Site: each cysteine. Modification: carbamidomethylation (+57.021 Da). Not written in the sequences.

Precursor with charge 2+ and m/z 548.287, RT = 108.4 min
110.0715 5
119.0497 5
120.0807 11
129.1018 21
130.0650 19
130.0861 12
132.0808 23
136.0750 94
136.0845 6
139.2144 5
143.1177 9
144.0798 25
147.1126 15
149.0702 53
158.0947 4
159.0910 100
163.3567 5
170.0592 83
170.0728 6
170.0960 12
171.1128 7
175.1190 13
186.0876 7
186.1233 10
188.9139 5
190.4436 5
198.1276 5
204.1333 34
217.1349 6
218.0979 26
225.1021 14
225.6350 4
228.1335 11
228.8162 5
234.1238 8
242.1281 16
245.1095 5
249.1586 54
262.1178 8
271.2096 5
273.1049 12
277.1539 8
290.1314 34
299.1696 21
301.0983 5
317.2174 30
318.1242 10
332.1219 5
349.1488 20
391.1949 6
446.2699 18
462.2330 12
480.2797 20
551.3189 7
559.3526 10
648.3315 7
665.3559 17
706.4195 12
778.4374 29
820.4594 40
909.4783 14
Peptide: WMLNAYLGK
Probability: 99%
PTMs: none | Chemical formula: C52H78N12O12S | Theoretical neutral mass: 1094.5583 Da | Explained intensity: 46% | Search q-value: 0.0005
Peak assignments:
129.1018	y1-H2O
130.0861	y1-NH3
136.0750	imm Y
147.1126	y1
159.0910	imm W
186.1233	y2-H2O
204.1333	y2
290.1314	a2
299.1696	int LNA
317.2174	y3
318.1242	b2
349.1488	int NAY
462.2330	int LNAY
480.2797	y4
551.3189	y5
648.3315	y6-NH3
665.3559	y6
778.4374	y7
909.4783	y8

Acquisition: Digestion of the proteins employed trypsin. Spectra were recorded on Q Exactive using HCD fragmentation.